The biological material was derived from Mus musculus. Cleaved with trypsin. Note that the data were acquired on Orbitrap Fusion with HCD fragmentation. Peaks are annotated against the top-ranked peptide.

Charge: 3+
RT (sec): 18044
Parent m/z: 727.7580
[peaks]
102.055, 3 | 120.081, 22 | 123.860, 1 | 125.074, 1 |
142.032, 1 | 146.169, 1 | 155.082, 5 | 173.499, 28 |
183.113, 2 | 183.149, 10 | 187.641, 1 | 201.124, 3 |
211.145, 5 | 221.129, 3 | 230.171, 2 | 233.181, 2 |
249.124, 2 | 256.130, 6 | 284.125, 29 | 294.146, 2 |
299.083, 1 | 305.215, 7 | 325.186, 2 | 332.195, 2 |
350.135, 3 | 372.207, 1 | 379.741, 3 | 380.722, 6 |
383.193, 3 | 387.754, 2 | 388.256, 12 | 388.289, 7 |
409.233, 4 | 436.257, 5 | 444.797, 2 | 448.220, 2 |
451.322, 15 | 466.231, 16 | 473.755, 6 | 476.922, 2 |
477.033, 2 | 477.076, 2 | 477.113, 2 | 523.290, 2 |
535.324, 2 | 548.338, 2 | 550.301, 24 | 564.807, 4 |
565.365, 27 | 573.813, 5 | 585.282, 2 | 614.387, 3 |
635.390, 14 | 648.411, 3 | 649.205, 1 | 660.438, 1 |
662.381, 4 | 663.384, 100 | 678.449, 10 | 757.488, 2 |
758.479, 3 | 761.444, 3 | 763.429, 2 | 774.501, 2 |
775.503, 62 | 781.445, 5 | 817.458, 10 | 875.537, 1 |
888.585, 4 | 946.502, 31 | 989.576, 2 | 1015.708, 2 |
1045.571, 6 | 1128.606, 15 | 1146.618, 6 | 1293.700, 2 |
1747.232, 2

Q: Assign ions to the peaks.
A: E immonium 102.06, F immonium 120.08, internal PG 155.08, internal VT-H2O 183.11, internal LP-CO 183.15, internal VT 201.12, internal LP 211.15, internal TF-CO 221.13, internal TF 249.12, internal PGE 284.13, whole tag 305.22, internal NLP 325.19, y4-NH3 2+ 379.74, internal PGEV 383.19, y4 2+ 388.26, b1 436.26, y5 2+ 444.80, y1 451.32, y2-NH3 548.34, b2 550.30, y2 565.37, a3 635.39, y3-H2O 660.44, b3 663.38, y3 678.45, y4-H2O 757.49, y4-NH3 758.48, y4 775.50, b5 817.46, y5 888.59, b6 946.50, b7 1045.57, b8-H2O 1128.61, b8 1146.62

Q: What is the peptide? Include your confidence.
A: [+304.2071]-MNLPGEVTFLPLNK[+304.2071] [99%]

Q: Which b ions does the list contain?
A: b1, b2, b3, b5, b6, b7 and b8.

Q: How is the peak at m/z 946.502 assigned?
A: m/z 946.502, ion b6, the first 6 residues (MNLPGE), charge 1+.

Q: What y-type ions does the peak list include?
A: y1, y2, y3, y4 and y5.

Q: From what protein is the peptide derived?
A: Structural maintenance of chromosomes protein 3 (Smc3, Q9CW03), residues 579 to 592.